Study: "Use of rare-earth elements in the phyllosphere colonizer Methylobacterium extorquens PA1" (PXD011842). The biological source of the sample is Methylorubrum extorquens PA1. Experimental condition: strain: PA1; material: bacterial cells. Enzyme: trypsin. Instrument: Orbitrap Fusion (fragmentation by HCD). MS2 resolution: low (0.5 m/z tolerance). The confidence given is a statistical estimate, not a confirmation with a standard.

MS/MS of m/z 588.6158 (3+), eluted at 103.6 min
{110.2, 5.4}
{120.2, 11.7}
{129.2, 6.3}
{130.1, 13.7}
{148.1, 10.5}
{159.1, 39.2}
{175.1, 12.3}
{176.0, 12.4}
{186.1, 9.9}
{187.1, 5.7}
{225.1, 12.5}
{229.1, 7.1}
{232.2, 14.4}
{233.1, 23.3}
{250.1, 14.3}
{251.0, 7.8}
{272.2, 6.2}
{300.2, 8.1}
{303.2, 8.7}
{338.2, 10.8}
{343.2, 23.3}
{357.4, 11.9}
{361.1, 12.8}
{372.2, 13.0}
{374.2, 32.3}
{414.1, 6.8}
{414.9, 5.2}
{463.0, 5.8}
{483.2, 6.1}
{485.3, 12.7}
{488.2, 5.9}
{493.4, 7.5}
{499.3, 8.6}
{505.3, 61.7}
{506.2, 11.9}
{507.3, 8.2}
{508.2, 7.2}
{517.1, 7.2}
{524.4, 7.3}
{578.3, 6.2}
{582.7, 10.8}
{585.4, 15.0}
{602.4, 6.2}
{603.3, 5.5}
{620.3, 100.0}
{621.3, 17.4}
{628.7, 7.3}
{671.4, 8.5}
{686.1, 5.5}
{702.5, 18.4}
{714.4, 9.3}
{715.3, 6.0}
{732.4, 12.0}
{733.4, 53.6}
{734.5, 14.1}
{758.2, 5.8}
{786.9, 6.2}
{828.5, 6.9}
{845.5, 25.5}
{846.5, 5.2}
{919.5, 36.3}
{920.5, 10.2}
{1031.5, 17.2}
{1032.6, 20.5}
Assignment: [Formyl]-FGQFSHLWIDMAQR, probability 0.75
Fragment ions:
110.2,imm(H)
120.2,imm(F)
148.1,a1
159.1,imm(W)
175.1,y1
176.0,b1
233.1,b2
303.2,y2
343.2,b3-H2O
361.1,b3
374.2,y3
488.2,y4-NH3
505.3,y4
506.2,y4 M+1
578.3,b5-NH3
582.7,precursor-H2O 3+
585.4,y9 2+
602.4,y5-H2O
620.3,y5
621.3,y5 M+1
628.7,y10 2+
702.5,y11 2+
714.4,b6-H2O
732.4,b6
733.4,y6
734.5,y6 M+1
845.5,b7
846.5,b7 M+1
919.5,y7
920.5,y7 M+1
1031.5,b8
1032.6,y8